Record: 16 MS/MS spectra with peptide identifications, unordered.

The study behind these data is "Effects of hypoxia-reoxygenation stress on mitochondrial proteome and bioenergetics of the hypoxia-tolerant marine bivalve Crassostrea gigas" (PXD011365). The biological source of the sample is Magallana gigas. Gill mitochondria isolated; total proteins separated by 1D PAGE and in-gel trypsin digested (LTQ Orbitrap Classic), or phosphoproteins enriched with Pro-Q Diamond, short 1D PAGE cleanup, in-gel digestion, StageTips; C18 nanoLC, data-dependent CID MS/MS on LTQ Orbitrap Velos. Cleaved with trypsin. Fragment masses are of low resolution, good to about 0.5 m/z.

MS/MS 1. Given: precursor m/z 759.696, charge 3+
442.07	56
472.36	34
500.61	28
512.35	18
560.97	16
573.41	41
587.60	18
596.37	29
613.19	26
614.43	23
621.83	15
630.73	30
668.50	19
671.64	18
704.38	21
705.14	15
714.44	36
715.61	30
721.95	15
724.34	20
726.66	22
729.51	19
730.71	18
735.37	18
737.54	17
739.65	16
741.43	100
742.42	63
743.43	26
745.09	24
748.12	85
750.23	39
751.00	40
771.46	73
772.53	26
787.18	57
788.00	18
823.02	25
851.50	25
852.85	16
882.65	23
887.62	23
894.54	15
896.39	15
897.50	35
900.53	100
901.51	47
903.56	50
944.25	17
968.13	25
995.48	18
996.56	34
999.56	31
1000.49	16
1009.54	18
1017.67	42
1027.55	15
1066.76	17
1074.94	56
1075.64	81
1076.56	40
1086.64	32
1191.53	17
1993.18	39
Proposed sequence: KDVETMGGSSQASVEGTTHTVR
Confidence: 99%
Modified residues: none; Neutral mass: 2276.066 Da; Residues whose order the peaks leave open: G7-Q11, H19-R22
Fragment assignments:
m/z 472.36: b4
m/z 512.35: y4
m/z 560.97: b11(2+)
m/z 573.41: b5
m/z 596.37: b12(2+) or y5-NH3
m/z 704.38: b6
m/z 714.44: y6
m/z 745.09: b15-H2O(2+)
m/z 771.46: y7
m/z 772.53: y7 M+1
m/z 787.18: y16(2+)
m/z 852.85: y17(2+)
m/z 894.54: y18-H2O(2+)
m/z 900.53: y8
m/z 901.51: y8 M+1
m/z 903.56: y18(2+)
m/z 968.13: y19(2+)
m/z 999.56: y9
m/z 1000.49: y9 M+1
m/z 1017.67: y20(2+)
m/z 1074.94: y21(2+)
m/z 1086.64: y10
m/z 1191.53: b12

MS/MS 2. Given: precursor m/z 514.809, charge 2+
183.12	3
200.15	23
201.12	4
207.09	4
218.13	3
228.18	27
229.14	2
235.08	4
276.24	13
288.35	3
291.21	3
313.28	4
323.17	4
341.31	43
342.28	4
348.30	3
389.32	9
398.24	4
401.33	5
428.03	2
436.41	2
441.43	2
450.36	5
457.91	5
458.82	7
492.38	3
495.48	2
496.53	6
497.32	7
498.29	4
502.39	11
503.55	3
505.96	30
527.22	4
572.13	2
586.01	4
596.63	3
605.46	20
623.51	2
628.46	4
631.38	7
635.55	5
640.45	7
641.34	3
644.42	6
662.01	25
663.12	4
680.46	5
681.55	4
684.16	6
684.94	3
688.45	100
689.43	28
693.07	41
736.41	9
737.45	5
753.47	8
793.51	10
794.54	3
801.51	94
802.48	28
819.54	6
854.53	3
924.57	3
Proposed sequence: NLLGEILTR
Confidence: 99%
Modified residues: none; Neutral mass: 1027.603 Da; Residues whose order the peaks leave open: N1-L2
Fragment assignments:
m/z 200.15: a2
m/z 228.18: b2
m/z 276.24: y2
m/z 313.28: a3
m/z 323.17: b3-H2O
m/z 341.31: b3
m/z 389.32: y3
m/z 398.24: b4
m/z 401.33: y7(2+)
m/z 502.39: y4
m/z 503.55: y4 M+1
m/z 505.96: prec-H2O(2+)
m/z 631.38: y5
m/z 640.45: b6
m/z 641.34: b6 M+1
m/z 688.45: y6
m/z 689.43: y6 M+1
m/z 736.41: b7-NH3
m/z 737.45: b7-NH3 M+1
m/z 753.47: b7
m/z 801.51: y7
m/z 802.48: y7 M+1
m/z 854.53: b8

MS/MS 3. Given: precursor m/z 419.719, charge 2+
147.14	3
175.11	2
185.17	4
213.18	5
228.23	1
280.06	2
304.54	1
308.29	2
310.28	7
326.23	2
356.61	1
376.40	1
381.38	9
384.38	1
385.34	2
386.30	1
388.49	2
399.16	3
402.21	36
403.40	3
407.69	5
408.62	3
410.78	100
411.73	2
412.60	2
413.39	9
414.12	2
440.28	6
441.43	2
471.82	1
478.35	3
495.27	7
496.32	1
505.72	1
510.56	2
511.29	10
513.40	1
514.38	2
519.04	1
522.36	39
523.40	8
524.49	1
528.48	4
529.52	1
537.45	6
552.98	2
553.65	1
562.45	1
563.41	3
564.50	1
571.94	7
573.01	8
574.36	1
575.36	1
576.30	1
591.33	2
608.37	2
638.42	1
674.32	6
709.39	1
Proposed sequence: ETLNAYK
Confidence: 99%
Modified residues: none; Protein's organism: Magallana gigas; Neutral mass: 837.423 Da; Residues whose order the peaks leave open: E1-L3
Fragment assignments:
m/z 147.14: y1
m/z 213.18: b2-H2O
m/z 310.28: y2
m/z 381.38: y3
m/z 410.78: prec-H2O(2+)
m/z 440.28: b4-H2O
m/z 441.43: b4-H2O M+1
m/z 478.35: y4-NH3
m/z 495.27: y4
m/z 496.32: y4 M+1
m/z 511.29: b5-H2O
m/z 674.32: b6-H2O

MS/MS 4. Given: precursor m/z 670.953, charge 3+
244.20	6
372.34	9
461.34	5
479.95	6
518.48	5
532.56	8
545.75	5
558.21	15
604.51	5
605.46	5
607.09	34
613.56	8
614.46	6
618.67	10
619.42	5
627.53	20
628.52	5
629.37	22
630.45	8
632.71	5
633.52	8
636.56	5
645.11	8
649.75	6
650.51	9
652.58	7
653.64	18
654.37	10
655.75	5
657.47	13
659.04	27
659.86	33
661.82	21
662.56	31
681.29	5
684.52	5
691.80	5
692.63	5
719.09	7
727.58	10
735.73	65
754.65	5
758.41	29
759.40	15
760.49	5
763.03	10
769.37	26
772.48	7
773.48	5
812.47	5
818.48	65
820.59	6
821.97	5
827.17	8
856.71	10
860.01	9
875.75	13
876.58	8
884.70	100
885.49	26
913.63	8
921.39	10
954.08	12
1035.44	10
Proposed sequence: NEDKYPTQNYEAWSEH
Confidence: 99%
Modified residues: none; Neutral mass: 2009.837 Da; Residues whose order the peaks leave open: N1-E2, D3-K4, P6-Q8, W13-H16
Fragment assignments:
m/z 461.34: y7(2+)
m/z 518.48: y8(2+)
m/z 558.21: y4
m/z 627.53: b10(2+)
m/z 629.37: y5
m/z 630.45: y5 M+1
m/z 681.29: y11(2+)
m/z 691.80: b11(2+)
m/z 727.58: b12(2+)
m/z 758.41: y6
m/z 759.40: y6 M+1
m/z 763.03: y12(2+)
m/z 884.70: y14(2+)
m/z 921.39: y7
m/z 1035.44: y8

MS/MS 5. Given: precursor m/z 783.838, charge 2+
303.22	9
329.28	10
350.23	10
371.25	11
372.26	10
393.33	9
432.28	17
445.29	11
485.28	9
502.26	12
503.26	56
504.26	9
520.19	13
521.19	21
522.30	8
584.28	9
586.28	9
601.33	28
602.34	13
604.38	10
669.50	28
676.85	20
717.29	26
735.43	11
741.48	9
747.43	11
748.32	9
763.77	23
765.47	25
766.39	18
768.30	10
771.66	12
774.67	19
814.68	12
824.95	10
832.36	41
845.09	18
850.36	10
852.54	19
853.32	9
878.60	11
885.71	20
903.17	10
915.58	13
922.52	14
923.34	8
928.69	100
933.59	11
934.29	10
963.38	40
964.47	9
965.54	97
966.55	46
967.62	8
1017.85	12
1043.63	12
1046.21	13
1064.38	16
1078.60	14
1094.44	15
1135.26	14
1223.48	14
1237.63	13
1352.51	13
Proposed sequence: TIEEMMDDVAEQR
Confidence: 90%
Modified residues: none; Neutral mass: 1565.661 Da; Residues whose order the peaks leave open: T1-I2, Q12-R13
Fragment assignments:
m/z 303.22: y2
m/z 432.28: y3
m/z 445.29: a4
m/z 503.26: y4
m/z 504.26: y4 M+1
m/z 584.28: y5-H2O
m/z 586.28: b5-H2O
m/z 602.34: y5
m/z 604.38: b5
m/z 676.85: y11(2+)
m/z 717.29: y6 or b6-H2O
m/z 735.43: b6
m/z 774.67: prec-H2O(2+)
m/z 832.36: y7
m/z 850.36: b7
m/z 963.38: y8
m/z 964.47: y8 M+1
m/z 965.54: b8
m/z 966.55: b8 M+1
m/z 1064.38: b9
m/z 1094.44: y9
m/z 1223.48: y10
m/z 1352.51: y11

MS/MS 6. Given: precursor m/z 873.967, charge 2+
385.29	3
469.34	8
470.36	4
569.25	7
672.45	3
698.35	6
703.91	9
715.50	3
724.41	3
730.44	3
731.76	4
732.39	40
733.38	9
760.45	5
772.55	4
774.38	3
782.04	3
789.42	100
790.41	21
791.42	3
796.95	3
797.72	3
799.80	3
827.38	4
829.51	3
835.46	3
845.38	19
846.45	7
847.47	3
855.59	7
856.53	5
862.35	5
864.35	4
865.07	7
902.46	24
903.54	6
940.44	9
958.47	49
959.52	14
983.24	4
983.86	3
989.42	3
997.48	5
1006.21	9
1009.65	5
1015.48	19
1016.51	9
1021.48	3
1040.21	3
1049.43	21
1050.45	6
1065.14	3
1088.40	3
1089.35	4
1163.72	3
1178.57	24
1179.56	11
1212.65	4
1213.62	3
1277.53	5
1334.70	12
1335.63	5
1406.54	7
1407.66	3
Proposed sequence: LADIGVEFIGPSSNSIK
Confidence: 99%
Modified residues: none; Protein's organism: Magallana gigas; Neutral mass: 1745.919 Da; Residues whose order the peaks leave open: L1-A2, G5-V6, P11-K17
Fragment assignments:
m/z 385.29: a4
m/z 569.25: b6
m/z 698.35: b7
m/z 724.41: y14(2+)
m/z 732.39: y7
m/z 733.38: y7 M+1
m/z 782.04: y15(2+)
m/z 789.42: y8
m/z 790.41: y8 M+1
m/z 827.38: b8-H2O
m/z 845.38: b8
m/z 846.45: b8 M+1
m/z 865.07: prec-H2O(2+)
m/z 902.46: y9
m/z 903.54: y9 M+1
m/z 940.44: b9-H2O
m/z 958.47: b9
m/z 959.52: b9 M+1
m/z 997.48: b10-H2O
m/z 1015.48: b10
m/z 1016.51: b10 M+1
m/z 1049.43: y10
m/z 1050.45: y10 M+1
m/z 1178.57: y11
m/z 1179.56: y11 M+1
m/z 1334.70: y13
m/z 1335.63: y13 M+1

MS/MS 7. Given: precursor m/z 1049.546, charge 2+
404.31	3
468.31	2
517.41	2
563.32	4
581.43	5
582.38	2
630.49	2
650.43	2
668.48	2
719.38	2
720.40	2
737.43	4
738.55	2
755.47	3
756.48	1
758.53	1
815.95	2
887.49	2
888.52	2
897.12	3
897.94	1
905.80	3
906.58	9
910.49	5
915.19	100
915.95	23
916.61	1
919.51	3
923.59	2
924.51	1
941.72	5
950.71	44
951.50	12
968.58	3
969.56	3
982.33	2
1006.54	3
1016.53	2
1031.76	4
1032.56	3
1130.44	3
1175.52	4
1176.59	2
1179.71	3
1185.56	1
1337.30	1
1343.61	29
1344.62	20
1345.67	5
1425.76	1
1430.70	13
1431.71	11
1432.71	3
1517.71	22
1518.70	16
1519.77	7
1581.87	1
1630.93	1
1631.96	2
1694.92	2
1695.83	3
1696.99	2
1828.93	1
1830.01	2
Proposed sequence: VVAPTISSPAC[Carbamidomethyl]QEQLIDAAK
Confidence: 99%
Modified residues: carbamidomethylation on C11; Neutral mass: 2097.077 Da; Residues whose order the peaks leave open: P4-T5, P9-A10, C11-Q12, D17-K20
Fragment assignments:
m/z 404.31: y4
m/z 468.31: b5
m/z 563.32: b6-H2O
m/z 581.43: b6
m/z 582.38: b6 M+1
m/z 630.49: y6
m/z 650.43: b7-H2O
m/z 668.48: b7
m/z 737.43: b8-H2O
m/z 738.55: b8-H2O M+1
m/z 755.47: b8
m/z 756.48: b8 M+1
m/z 758.53: y7
m/z 887.49: y8
m/z 915.19: y17(2+)
m/z 923.59: b10
m/z 950.71: y18(2+)
m/z 1175.52: y10
m/z 1176.59: y10 M+1
m/z 1343.61: y12
m/z 1344.62: y12 M+1
m/z 1430.70: y13
m/z 1431.71: y13 M+1
m/z 1517.71: y14
m/z 1518.70: y14 M+1
m/z 1581.87: b15
m/z 1694.92: b16
m/z 1695.83: b16 M+1

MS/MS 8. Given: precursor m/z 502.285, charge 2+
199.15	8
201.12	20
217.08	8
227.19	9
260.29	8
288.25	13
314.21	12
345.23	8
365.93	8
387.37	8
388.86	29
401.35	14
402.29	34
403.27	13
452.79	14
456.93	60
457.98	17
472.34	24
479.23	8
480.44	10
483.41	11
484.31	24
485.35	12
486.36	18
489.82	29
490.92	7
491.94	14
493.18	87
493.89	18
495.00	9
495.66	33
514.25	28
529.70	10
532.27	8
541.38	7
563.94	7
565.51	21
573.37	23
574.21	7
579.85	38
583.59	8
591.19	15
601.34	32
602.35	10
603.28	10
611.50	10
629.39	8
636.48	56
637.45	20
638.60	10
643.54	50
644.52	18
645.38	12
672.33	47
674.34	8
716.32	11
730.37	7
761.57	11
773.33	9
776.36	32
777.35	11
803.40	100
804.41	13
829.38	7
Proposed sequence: VTMAEAILR
Confidence: 99%
Modified residues: none; Neutral mass: 1002.555 Da; Residues whose order the peaks leave open: none
Fragment assignments:
m/z 201.12: b2
m/z 288.25: y2
m/z 314.21: b3-H2O
m/z 401.35: y3
m/z 402.29: y7(2+)
m/z 452.79: y8(2+)
m/z 472.34: y4
m/z 493.18: prec-H2O(2+)
m/z 514.25: b5-H2O
m/z 532.27: b5
m/z 601.34: y5
m/z 602.35: y5 M+1
m/z 603.28: b6
m/z 672.33: y6
m/z 716.32: b7
m/z 803.40: y7
m/z 804.41: y7 M+1
m/z 829.38: b8

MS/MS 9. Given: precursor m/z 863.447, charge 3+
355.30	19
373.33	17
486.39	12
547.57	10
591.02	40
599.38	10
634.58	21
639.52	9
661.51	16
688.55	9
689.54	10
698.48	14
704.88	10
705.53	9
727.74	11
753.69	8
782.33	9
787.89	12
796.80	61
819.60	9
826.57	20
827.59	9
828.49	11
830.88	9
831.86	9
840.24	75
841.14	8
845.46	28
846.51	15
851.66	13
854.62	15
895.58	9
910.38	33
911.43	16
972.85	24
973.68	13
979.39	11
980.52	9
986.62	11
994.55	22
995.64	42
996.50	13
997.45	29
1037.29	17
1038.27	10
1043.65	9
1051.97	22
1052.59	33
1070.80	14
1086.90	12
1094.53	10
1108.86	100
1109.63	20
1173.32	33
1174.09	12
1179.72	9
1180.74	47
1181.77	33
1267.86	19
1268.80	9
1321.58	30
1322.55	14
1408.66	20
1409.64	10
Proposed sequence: TSFISDC[Carbamidomethyl]VSPNISPASVQVILEPK
Confidence: 90%
Modified residues: carbamidomethylation on C7; Neutral mass: 2587.319 Da; Residues whose order the peaks leave open: T1-I4, S5-V8, N11-I12, A15-V17, P23-K24
Fragment assignments:
m/z 373.33: y3
m/z 486.39: y4
m/z 591.02: y11(2+)
m/z 599.38: y5
m/z 634.58: y12(2+)
m/z 661.51: b12(2+)
m/z 698.48: y6
m/z 704.88: b13(2+)
m/z 753.69: b14(2+)
m/z 796.80: y15(2+)
m/z 826.57: y7
m/z 827.59: y7 M+1
m/z 840.24: y16(2+)
m/z 910.38: b8
m/z 911.43: b8 M+1
m/z 986.62: b19-H2O(2+)
m/z 995.64: b19(2+)
m/z 997.45: b9
m/z 1051.97: b20(2+)
m/z 1070.80: y20(2+)
m/z 1094.53: b10
m/z 1108.86: b21(2+)
m/z 1173.32: b22(2+)
m/z 1180.74: y11
m/z 1181.77: y11 M+1
m/z 1267.86: y12
m/z 1268.80: y12 M+1
m/z 1321.58: b12
m/z 1322.55: b12 M+1
m/z 1408.66: b13
m/z 1409.64: b13 M+1

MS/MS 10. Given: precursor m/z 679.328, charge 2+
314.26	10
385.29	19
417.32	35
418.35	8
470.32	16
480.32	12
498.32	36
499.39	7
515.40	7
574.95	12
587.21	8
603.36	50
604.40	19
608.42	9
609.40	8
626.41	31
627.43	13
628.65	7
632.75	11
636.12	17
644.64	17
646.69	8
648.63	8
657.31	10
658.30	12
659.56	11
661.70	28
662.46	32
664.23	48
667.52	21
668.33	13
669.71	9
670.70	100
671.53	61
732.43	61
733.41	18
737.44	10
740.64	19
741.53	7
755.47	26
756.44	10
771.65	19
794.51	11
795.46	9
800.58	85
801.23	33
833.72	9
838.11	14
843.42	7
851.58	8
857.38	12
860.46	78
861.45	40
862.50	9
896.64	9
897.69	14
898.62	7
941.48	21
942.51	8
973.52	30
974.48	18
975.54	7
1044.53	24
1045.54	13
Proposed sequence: SPEALQEWNQR
Confidence: 99%
Modified residues: none; Neutral mass: 1356.641 Da; Residues whose order the peaks leave open: S1-P2, N9-R11
Fragment assignments:
m/z 314.26: b3
m/z 385.29: b4
m/z 417.32: y3
m/z 418.35: y3 M+1
m/z 470.32: a5
m/z 480.32: b5-H2O
m/z 498.32: b5
m/z 499.39: b5 M+1
m/z 587.21: y9(2+)
m/z 603.36: y4
m/z 604.40: y4 M+1
m/z 608.42: b6-H2O
m/z 626.41: b6
m/z 627.43: b6 M+1
m/z 670.70: prec-H2O(2+)
m/z 732.43: y5
m/z 733.41: y5 M+1
m/z 737.44: b7-H2O
m/z 755.47: b7
m/z 756.44: b7 M+1
m/z 843.42: y6-NH3
m/z 860.46: y6
m/z 861.45: y6 M+1
m/z 941.48: b8
m/z 942.51: b8 M+1
m/z 973.52: y7
m/z 974.48: y7 M+1
m/z 1044.53: y8
m/z 1045.54: y8 M+1

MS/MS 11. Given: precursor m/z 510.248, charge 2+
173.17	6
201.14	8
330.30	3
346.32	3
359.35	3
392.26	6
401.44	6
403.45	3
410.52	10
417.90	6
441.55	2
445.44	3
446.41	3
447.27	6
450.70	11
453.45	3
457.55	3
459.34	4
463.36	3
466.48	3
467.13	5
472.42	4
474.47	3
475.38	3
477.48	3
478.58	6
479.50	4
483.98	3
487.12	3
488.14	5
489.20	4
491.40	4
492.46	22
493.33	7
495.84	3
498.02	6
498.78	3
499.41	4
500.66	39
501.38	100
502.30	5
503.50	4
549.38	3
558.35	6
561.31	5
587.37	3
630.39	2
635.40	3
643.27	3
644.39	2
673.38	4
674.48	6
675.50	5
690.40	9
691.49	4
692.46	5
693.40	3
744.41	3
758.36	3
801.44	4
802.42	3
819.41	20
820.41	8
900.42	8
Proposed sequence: SLEEKSPET
Confidence: 99%
Modified residues: none; Neutral mass: 1018.481 Da; Residues whose order the peaks leave open: S1-L2, P7-E8
Fragment assignments:
m/z 173.17: a2
m/z 201.14: b2
m/z 330.30: b3
m/z 410.52: y7(2+)
m/z 450.70: b8(2+)
m/z 459.34: b4
m/z 501.38: prec-H2O(2+)
m/z 561.31: y5
m/z 587.37: b5
m/z 673.38: y6-NH3
m/z 674.48: b6
m/z 690.40: y6
m/z 691.49: y6 M+1
m/z 801.44: y7-H2O
m/z 819.41: y7
m/z 820.41: y7 M+1
m/z 900.42: b8

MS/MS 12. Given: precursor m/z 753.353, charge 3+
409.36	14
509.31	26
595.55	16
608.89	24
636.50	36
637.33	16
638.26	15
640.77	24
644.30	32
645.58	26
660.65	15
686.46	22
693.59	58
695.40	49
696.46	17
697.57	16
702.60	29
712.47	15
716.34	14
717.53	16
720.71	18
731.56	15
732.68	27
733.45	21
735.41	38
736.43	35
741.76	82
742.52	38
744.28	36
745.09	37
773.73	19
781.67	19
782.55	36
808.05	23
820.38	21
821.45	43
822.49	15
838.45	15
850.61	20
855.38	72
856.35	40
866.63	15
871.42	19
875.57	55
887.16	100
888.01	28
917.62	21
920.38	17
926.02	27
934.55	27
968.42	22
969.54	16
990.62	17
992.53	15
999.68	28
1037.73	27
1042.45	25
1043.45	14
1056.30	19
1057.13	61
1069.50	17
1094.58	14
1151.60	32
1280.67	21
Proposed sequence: KDGGASQPDSVFTIC[Carbamidomethyl]GETFNK
Confidence: 99%
Modified residues: carbamidomethylation on C15; Protein's organism: Magallana gigas; Neutral mass: 2257.037 Da; Residues whose order the peaks leave open: K1-Q7, P8-V11, G16-E17, N20-K21
Fragment assignments:
m/z 509.31: y4
m/z 595.55: b12(2+)
m/z 608.89: y10(2+)
m/z 644.30: b7
m/z 695.40: y6
m/z 696.46: y6 M+1
m/z 702.60: b14(2+)
m/z 782.55: b15(2+)
m/z 808.05: y14(2+)
m/z 838.45: b9-H2O or y7-NH3
m/z 855.38: y7
m/z 866.63: b17-H2O(2+)
m/z 875.57: b17(2+)
m/z 926.02: b18(2+)
m/z 968.42: y8
m/z 969.54: y8 M+1
m/z 990.62: b19-H2O(2+)
m/z 999.68: b19(2+)
m/z 1042.45: b11
m/z 1043.45: b11 M+1
m/z 1069.50: y9

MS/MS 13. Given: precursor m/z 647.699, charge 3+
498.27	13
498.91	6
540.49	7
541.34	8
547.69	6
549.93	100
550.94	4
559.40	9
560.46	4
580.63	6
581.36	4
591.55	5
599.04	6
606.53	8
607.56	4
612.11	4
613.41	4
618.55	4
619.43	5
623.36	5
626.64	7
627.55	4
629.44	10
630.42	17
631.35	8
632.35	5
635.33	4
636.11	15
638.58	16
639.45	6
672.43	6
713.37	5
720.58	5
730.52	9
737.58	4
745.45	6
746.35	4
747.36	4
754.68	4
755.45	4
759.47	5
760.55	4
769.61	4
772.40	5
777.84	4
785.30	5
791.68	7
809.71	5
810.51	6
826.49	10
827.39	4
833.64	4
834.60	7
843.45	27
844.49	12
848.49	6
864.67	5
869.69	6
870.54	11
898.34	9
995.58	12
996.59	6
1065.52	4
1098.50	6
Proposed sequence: FVGQNLAIPNQSIIDAIK
Confidence: 90%
Modified residues: none; Neutral mass: 1940.075 Da; Residues whose order the peaks leave open: F1-A7, P9-Q11, I14-I17
Fragment assignments:
m/z 549.93: y10(2+)
m/z 559.40: y5
m/z 560.46: y5 M+1
m/z 606.53: y11(2+)
m/z 672.43: y6
m/z 730.52: b7
m/z 759.47: y7
m/z 826.49: b8-NH3
m/z 827.39: b8-NH3 M+1
m/z 843.45: b8
m/z 844.49: b8 M+1
m/z 870.54: y8-NH3
m/z 898.34: b17(2+)

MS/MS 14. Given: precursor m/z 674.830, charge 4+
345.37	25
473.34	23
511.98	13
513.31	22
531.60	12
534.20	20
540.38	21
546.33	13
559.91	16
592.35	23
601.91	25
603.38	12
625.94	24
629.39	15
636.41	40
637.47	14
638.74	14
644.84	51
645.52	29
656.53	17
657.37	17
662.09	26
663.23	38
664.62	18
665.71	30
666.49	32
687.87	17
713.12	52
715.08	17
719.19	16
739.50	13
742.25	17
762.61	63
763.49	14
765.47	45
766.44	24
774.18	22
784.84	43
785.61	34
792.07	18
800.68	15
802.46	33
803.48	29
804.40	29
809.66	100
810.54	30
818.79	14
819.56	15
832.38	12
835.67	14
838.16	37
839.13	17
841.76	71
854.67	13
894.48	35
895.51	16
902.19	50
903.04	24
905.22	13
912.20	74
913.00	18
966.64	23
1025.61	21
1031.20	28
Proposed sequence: VKEHDYQLGLFDTAGQEEYQGLR
Confidence: 99%
Modified residues: none; Neutral mass: 2695.291 Da; Residues whose order the peaks leave open: V1-T13, G21-R23
Fragment assignments:
m/z 345.37: y3
m/z 473.34: y4
m/z 511.98: y8(2+)
m/z 540.38: y9(2+) or b14(3+)
m/z 592.35: b5-NH3 or b10(2+)
m/z 636.41: y5
m/z 637.47: y5 M+1
m/z 644.84: b17(3+)
m/z 765.47: y6
m/z 766.44: y6 M+1
m/z 774.18: b13(2+)
m/z 784.84: b20(3+)
m/z 809.66: b14(2+)
m/z 838.16: b15(2+)
m/z 894.48: y7
m/z 895.51: y7 M+1
m/z 902.19: b16(2+)
m/z 966.64: b17(2+)
m/z 1031.20: b18(2+)

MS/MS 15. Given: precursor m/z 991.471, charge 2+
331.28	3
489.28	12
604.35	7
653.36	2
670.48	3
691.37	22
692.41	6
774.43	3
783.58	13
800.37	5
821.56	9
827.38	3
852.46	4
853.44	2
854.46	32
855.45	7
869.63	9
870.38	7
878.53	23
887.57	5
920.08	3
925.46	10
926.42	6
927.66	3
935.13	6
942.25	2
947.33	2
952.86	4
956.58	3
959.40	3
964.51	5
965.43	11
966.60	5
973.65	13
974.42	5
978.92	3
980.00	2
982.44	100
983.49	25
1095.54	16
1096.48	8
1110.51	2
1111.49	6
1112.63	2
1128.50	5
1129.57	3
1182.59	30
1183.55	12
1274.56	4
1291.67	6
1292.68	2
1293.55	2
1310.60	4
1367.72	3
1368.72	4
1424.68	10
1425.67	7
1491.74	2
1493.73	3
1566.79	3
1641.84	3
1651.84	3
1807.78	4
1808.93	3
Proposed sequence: ILNGC[Carbamidomethyl]GGQSIGAYSDSAGVR
Confidence: 99%
Modified residues: carbamidomethylation on C5; Neutral mass: 1980.927 Da; Residues whose order the peaks leave open: G4-C5, I10-G11, S16-A17, G18-V19
Fragment assignments:
m/z 331.28: y3
m/z 489.28: y5
m/z 604.35: y6
m/z 691.37: y7
m/z 692.41: y7 M+1
m/z 800.37: b8
m/z 821.56: y17(2+)
m/z 854.46: y8
m/z 855.45: y8 M+1
m/z 869.63: y18-H2O(2+)
m/z 870.38: b9-NH3
m/z 878.53: y18(2+)
m/z 925.46: y9
m/z 926.42: y9 M+1
m/z 935.13: y19(2+)
m/z 964.51: y10-H2O
m/z 965.43: y10-NH3
m/z 966.60: y10-NH3 M+1
m/z 1095.54: y11
m/z 1096.48: y11 M+1
m/z 1110.51: b12-H2O
m/z 1111.49: b12-NH3
m/z 1112.63: b12-NH3 M+1
m/z 1128.50: b12
m/z 1129.57: b12 M+1
m/z 1182.59: y12
m/z 1183.55: y12 M+1
m/z 1274.56: b13-NH3
m/z 1291.67: b13
m/z 1293.55: y13-NH3
m/z 1310.60: y13
m/z 1367.72: y14
m/z 1424.68: y15
m/z 1425.67: y15 M+1
m/z 1493.73: b15
m/z 1566.79: y16-H2O
m/z 1641.84: y17
m/z 1651.84: b17
m/z 1807.78: b19
m/z 1808.93: b19 M+1

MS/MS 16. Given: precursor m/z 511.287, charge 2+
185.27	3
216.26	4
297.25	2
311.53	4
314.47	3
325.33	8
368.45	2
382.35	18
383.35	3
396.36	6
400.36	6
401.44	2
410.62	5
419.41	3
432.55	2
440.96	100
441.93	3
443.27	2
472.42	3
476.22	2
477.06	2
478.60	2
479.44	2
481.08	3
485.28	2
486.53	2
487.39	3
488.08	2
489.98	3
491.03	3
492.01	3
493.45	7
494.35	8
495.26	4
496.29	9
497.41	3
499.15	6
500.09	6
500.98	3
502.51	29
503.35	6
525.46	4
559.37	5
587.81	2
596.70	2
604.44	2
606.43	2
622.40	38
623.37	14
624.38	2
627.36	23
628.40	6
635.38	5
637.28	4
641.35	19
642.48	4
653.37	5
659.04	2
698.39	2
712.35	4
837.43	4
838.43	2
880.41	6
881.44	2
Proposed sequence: LASQPPPPSK
Confidence: 90%
Modified residues: none; Neutral mass: 1020.559 Da; Residues whose order the peaks leave open: L1-A2, S3-Q4, P6-K10
Fragment assignments:
m/z 185.27: b2
m/z 216.26: y2-H2O
m/z 382.35: b4-H2O
m/z 400.36: b4
m/z 502.51: prec-H2O(2+)
m/z 525.46: y5
m/z 622.40: y6
m/z 623.37: y6 M+1
m/z 837.43: y8
m/z 838.43: y8 M+1